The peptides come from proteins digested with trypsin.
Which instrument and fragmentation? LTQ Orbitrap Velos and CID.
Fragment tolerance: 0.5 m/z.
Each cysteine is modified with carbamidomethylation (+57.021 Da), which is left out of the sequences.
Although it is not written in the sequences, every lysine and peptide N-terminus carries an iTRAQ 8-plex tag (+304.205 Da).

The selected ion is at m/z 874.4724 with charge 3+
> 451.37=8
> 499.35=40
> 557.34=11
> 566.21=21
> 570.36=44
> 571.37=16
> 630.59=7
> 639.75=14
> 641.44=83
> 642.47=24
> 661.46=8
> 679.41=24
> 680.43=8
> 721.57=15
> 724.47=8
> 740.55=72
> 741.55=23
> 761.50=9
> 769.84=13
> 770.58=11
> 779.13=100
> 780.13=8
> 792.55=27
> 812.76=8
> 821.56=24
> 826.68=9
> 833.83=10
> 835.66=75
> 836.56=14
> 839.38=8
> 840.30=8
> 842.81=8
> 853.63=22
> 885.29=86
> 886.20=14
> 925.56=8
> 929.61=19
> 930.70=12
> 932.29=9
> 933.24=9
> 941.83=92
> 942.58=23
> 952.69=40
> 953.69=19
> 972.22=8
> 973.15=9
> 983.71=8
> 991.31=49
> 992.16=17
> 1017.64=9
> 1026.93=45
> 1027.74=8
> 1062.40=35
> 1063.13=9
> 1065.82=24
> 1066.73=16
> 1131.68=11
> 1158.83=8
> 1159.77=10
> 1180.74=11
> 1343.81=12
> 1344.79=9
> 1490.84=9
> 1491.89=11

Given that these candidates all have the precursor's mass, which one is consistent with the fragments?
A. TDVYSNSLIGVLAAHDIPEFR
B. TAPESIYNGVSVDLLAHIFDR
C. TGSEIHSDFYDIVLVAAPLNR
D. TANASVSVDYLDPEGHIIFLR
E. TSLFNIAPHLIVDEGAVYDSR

C - TGSEIHSDFYDIVLVAAPLNR. Matched b and y ions per candidate: 2 for A, 3 for B, 25 for C, 1 for D and 4 for E.

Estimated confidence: high, 90%
Annotation: y4 (499.35), y5 (570.36), y5 M+1 (571.37), y6 (641.44), y6 M+1 (642.47), b4-H2O (661.46), b4 (679.41), b4 M+1 (680.43), b10++ (721.57), y7 (740.55), y7 M+1 (741.55), b11++ (779.13), b5 (792.55), b12-H2O++ (826.68), b12++ (835.66), y8 (853.63), b13++ (885.29), b6 (929.61), b6 M+1 (930.70), b14++ (941.83), y9 (952.69), y9 M+1 (953.69), y17++ (972.22), b15++ (991.31), b16-H2O++ (1017.64), b16++ (1026.93), b17++ (1062.40), y10 (1065.82), y10 M+1 (1066.73), b8 (1131.68), y11 (1180.74), y12 (1343.81), y12 M+1 (1344.79), y13 (1490.84), y13 M+1 (1491.89)